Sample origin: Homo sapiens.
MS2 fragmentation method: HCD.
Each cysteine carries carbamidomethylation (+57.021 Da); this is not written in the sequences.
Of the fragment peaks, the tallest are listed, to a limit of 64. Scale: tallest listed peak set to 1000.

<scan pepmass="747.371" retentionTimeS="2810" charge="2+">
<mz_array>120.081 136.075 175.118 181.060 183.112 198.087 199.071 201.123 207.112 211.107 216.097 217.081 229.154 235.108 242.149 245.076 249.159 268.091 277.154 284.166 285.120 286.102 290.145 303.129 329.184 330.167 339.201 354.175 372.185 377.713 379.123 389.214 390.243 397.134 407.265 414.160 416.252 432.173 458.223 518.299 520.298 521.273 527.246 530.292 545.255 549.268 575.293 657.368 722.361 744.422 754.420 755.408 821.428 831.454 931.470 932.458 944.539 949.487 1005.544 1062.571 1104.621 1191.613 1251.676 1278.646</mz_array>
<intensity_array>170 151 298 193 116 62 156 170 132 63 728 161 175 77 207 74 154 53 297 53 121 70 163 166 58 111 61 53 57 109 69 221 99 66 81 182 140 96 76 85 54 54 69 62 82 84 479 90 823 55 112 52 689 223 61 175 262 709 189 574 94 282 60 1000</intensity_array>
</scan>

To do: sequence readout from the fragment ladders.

In neutral form, the 2+ precursor at m/z 747.371 has a mass of 1492.727 Da.

y ladder (C-terminus first), start = water + proton (19.018):
y1 175.118: +156.100 = R
y2 290.145: +115.027 = D
y3 389.214: +99.069 = V
y4 575.293: +186.079 = W
y5 722.361: +147.068 = F
y6 821.428: +99.067 = V
y7 949.487: +128.059 = Q
y8 1062.571: +113.084 = L/I
y9 1191.613: +129.042 = E
y10 1278.646: +87.033 = S
From the end of the y ladder to the whole peptide (MH+): 215.09 = a gap consistent with N + T, or Q + S

b ladder (N-terminus first), start = proton (1.007):
b2 216.097: +215.090 = a gap consistent with N + T, or Q + S
b3 303.129: +87.032 = S
b4 432.173: +129.044 = E
b5 545.255: +113.082 = L/I

Sequence with mass gaps: (215.090 Da)SELQVFWVDR. L is written for L/I.

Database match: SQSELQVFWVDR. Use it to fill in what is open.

215.090 = SQ (calculated 215.091)
Peptide mass: 1492.731 Da (calculated).

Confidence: 0.99
Annotation: F immonium (120.081), y1 (175.118), b2-H2O (198.087), b2-NH3 (199.071), b2 (216.097), internal-SE (217.081), internal-LQ (242.149), b3-H2O (285.120), b3-NH3 (286.102), y2 (290.145), b3 (303.129), internal-SEL (330.167), y3-NH3 (372.185), y3 (389.214), b4-H2O (414.160), b4 (432.173), internal-QSEL (458.223), b5-H2O (527.246), b5 (545.255), y4 (575.293), y5 (722.361), y6 (821.428), y7-H2O (931.470), y7-NH3 (932.458), y7 (949.487), y8 (1062.571), y9 (1191.613), y10 (1278.646)